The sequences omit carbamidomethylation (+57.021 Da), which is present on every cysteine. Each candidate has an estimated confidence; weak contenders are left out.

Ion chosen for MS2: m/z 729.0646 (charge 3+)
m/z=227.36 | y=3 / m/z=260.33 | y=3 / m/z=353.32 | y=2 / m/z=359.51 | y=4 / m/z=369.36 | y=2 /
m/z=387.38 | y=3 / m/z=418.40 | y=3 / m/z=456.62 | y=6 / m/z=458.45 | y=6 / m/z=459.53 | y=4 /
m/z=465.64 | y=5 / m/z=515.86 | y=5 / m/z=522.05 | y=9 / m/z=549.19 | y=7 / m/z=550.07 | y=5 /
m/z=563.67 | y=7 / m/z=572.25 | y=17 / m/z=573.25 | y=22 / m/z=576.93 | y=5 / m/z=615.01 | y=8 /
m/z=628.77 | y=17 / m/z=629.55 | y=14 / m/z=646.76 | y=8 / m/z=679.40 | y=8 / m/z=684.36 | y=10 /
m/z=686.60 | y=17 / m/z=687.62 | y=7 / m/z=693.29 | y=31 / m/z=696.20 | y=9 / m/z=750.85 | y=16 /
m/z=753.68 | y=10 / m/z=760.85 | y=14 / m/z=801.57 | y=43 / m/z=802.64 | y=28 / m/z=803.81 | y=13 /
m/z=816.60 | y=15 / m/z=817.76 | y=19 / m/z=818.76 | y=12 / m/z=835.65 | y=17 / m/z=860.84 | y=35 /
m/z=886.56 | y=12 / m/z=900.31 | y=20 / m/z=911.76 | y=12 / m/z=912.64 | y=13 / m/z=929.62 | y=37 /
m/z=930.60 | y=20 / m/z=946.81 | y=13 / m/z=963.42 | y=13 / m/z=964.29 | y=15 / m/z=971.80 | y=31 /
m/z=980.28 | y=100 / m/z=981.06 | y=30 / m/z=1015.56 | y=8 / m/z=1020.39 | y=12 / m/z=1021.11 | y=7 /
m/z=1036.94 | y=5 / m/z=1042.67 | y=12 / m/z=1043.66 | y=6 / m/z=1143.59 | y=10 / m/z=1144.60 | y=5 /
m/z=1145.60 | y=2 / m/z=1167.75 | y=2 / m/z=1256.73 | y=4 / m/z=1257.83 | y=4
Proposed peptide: LLCEKLEEQLQDLDVVLK (prob. 0.99)
Share of listed intensity explained: 62%
Bond coverage: 14 of 17
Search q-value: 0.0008
Protein: Remodeling and spacing factor 1 (RSF1, A0A8V0XDX9)
Residues: 926-943
Stretches of unproven order: K5-E7
Annotated peaks: y2 +LK = 260.33, y4 +VV = 458.45, y5 +D = 573.25, y6 +L = 686.60, y7 +D = 801.57, y8 +Q = 929.62, y8²⁺ = 465.64, y9 +L = 1042.67, y9²⁺ = 522.05, y14²⁺ = 835.65, y15²⁺ +E = 900.31, y16²⁺ +C = 980.28, y17²⁺ +L = 1036.94, b2 +LL = 227.36, b3 +C = 387.38, b7 = 886.56, b8 +E = 1015.56, b9 +Q = 1143.59, b9²⁺ = 572.25, b10 +L = 1256.73, b10²⁺ = 628.77, b11²⁺ +Q = 693.29, b12²⁺ +D = 750.85, b16²⁺ = 963.42, b17²⁺ +L = 1020.39, y8-NH3 = 912.64, y10-H2O²⁺ = 576.93, b3-H2O = 369.36, y6 M+1 = 687.62, y7 M+1 = 802.64, y8 M+1 = 930.60, y9 M+1 = 1043.66, b9 M+1 = 1144.60, b10 M+1 = 1257.83

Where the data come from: Species: Gallus gallus. The peptides result from digestion with trypsin. The measurements were made on LTQ Orbitrap Velos. Low-resolution MS/MS; allow 0.5 m/z on fragment masses.